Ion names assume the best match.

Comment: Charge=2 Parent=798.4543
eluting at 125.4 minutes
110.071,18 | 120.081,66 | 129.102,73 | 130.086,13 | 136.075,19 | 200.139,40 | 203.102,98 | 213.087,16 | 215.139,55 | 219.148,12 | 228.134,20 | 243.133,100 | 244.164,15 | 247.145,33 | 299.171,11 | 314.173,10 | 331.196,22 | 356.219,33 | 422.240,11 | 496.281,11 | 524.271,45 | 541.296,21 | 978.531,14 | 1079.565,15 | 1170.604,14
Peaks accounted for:
| m/z | ion |
|---|---|
| 200.139 | internal AK |
| 203.102 | y2 |
| 215.139 | a2 |
| 228.134 | internal NI |
| 243.133 | b2 |
| 299.171 | internal LAN |
| 314.173 | y3-NH3 |
| 331.196 | y3 |
| 356.219 | b3 |
| 524.271 | b5-NH3 |
| 541.296 | b5 |
Ranking: {"LELANIQAELVAKPS": "90%"}
Modified residues: none
Formula: C71H122N18O23
Intensity explained: 58%
Backbone bonds with an ion: 5 of 14
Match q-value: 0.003
Measured neutral mass: 1594.894 Da
Stretches of unproven order: L1-E2, A4-N5, I6-A12, P14-S15

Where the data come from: Proteolysis: trypsin. MS used: Q Exactive Plus.